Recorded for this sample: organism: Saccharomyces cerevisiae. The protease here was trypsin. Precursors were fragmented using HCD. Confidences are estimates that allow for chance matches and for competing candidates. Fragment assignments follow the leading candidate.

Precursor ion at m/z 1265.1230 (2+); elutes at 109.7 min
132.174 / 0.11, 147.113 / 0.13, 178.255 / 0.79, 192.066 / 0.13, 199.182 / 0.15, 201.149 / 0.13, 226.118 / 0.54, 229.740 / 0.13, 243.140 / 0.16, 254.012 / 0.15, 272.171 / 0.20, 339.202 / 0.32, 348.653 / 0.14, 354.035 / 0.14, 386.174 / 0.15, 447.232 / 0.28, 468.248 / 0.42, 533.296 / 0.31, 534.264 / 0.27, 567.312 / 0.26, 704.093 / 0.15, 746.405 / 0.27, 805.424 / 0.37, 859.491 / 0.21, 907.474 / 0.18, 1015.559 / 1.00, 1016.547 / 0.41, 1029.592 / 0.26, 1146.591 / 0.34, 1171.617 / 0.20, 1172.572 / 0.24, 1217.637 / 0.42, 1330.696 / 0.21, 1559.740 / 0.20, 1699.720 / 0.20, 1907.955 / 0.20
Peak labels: 147.113 y1, 447.232 y4, 534.264 y5, 805.424 y8, 1015.559 y10, 1146.591 y11, 1217.637 y12, 1330.696 y13, 199.182 a2
Ranked matches:
1. LIEFGFTDEM[Oxidation]IAMPISALSGGWK [highly likely]
Mods: oxidation on M10
Elemental formula: C116H177N25O34S2
Calculated mass: 2528.2331 Da
Error: -0.7 ppm
Observed mass: 2528.231 Da